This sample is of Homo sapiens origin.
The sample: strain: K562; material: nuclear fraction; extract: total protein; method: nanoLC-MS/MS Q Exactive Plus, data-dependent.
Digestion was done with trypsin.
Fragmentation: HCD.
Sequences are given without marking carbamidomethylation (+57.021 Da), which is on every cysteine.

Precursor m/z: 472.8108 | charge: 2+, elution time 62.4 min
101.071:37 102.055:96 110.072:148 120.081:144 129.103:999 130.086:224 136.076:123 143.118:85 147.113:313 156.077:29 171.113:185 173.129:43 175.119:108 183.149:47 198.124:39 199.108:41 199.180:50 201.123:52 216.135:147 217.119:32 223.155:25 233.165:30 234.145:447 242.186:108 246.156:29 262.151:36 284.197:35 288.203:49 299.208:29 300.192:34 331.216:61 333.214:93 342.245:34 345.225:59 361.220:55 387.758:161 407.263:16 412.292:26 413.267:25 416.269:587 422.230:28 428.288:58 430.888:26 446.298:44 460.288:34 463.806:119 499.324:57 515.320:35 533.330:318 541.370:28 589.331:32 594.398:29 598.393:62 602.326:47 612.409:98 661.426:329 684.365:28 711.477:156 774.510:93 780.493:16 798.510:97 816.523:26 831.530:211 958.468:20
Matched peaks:
* 147.11 = y1 +K
* 234.15 = y2 +S
* 333.21 = y3 +V
* 446.30 = y4 +L
* 533.33 = y5 +S
* 661.43 = y6 +K
* 331.22 = y6(2+)
* 774.51 = y7 +I
* 387.76 = y7(2+)
* 831.53 = y8 +G
* 416.27 = y8(2+)
* 171.11 = b2 +LG
* 284.20 = b3 +I
* 412.29 = b4 +K
* 499.32 = b5 +S
* 612.41 = b6 +L
* 711.48 = b7 +V
* 798.51 = b8 +S
* 129.10 = y1-H2O
* 130.09 = y1-NH3
* 216.14 = y2-H2O
* 217.12 = y2-NH3
* 428.29 = y4-H2O
* 515.32 = y5-H2O
* 407.26 = y8-H2O(2+)
* 594.40 = b6-H2O
* 780.49 = b8-H2O
* 143.12 = a2
* 463.81 = p-H2O(2+)
* 173.13 = internal SL-CO
* 201.12 = internal SL
* 242.19 = internal IK
* 299.21 = internal GIK
* 300.19 = internal SLV
Suggested sequence: LGIKSLVSK
Estimated probability: 50%
Other possibilities: LGLKSLVSK (prob. 50%)